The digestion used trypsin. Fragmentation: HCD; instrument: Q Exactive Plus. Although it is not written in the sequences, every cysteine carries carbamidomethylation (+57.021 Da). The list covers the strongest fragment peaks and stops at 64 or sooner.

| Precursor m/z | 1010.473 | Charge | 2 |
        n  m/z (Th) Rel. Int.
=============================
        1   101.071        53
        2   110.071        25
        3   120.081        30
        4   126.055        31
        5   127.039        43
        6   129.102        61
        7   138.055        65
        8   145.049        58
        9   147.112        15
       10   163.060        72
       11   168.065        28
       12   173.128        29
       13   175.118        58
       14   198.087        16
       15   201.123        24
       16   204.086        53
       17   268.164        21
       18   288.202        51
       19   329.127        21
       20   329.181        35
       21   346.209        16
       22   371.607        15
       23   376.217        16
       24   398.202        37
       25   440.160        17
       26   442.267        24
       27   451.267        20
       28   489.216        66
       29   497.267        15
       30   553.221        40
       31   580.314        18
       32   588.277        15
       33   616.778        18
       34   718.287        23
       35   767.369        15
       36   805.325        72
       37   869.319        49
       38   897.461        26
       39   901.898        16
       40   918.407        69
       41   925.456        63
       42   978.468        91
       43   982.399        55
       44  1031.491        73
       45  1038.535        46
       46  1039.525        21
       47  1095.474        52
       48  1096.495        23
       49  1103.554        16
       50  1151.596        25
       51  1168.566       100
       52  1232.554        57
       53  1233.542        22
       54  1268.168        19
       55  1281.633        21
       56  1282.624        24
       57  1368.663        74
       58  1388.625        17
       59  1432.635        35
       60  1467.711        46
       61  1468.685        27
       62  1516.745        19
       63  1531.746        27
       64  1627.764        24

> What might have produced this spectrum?
SLQCVSLHLLSNDM[Oxidation]CAR - 99%

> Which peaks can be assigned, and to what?
101.07 -> immonium Q | 110.07 -> immonium H | 173.13 -> a2 | 175.12 -> y1 | 201.12 -> b2 | 329.18 -> b3 | 451.27 -> internal SLHL | 489.22 -> b4 | 553.22 -> y4 | 588.28 -> b5 | 616.78 -> y10++ | 718.29 -> y6-CH4SO | 805.33 -> y7-CH4SO | 869.32 -> y7 | 897.46 -> a8 | 901.90 -> y15-NH3++ | 918.41 -> y8-CH4SO | 925.46 -> b8 | 978.47 -> p-CH4SO++ | 982.40 -> y8 | 1031.49 -> y9-CH4SO | 1038.54 -> b9 | 1095.47 -> y9 | 1232.55 -> y10 | 1281.63 -> y11-CH4SO | 1368.66 -> y12-CH4SO | 1467.71 -> b13 | 1531.75 -> y13 | 1627.76 -> y14-CH4SO

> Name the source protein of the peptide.
Kallikrein-2 (KLK2, P20151), residues 170 to 186.

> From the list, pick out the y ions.
y1, y4, y7, y8, y9, y10 and y13.

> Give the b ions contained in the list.
b2, b3, b4, b5, b8, b9 and b13.